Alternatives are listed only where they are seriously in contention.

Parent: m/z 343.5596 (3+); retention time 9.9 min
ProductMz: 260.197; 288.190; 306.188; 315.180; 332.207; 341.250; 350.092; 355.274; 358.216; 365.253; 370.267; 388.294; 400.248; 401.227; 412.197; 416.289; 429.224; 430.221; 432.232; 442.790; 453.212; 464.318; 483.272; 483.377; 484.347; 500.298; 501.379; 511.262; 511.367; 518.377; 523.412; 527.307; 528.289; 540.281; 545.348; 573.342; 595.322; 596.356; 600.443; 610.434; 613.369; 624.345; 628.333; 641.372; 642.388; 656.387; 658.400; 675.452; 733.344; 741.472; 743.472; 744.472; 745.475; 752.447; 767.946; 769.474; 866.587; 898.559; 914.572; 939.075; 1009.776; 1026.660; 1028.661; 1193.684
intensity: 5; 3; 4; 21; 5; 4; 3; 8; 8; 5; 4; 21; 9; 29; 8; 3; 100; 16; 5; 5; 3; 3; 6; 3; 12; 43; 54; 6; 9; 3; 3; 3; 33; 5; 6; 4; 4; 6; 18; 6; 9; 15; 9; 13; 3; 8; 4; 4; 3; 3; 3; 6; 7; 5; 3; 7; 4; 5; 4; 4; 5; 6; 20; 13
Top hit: RTGNVLKLK (0.99)
Modifications: none | Formula: C45H85N15O12 | Mass error: +6.6 ppm | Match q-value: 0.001 | Neutral mass: 1027.657 Da | Residues whose order the peaks leave open: R1-G3, L8-K9
Peak labels: 429.224 (b4), 501.379 (y4), 500.298 (a5), 528.289 (b5), 401.227 (a4), 388.294 (y3), 315.180 (b3), 1028.661 (prec), 600.443 (y5), 430.221 (b4 iso1), 624.345 (b6-NH3), 641.372 (b6), 484.347 (y4-NH3), 412.197 (b4-NH3), 355.274 (internal-LKL), 769.474 (b7), 511.262 (b5-NH3), 260.197 (y2), 752.447 (b7-NH3), 741.472 (a7)

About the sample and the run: Organism(s): Homo sapiens. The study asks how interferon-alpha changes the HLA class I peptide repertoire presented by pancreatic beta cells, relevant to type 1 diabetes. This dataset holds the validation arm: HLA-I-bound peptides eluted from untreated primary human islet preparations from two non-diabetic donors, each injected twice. Experimental condition: material: pancreatic islets; clinical group: non-diabetic donor; treatment: none (untreated); extract: HLA class I-bound peptides (W6/32 immunoprecipitation). Enzyme field: none; sample not digested. Instrument = timsTOF SCP.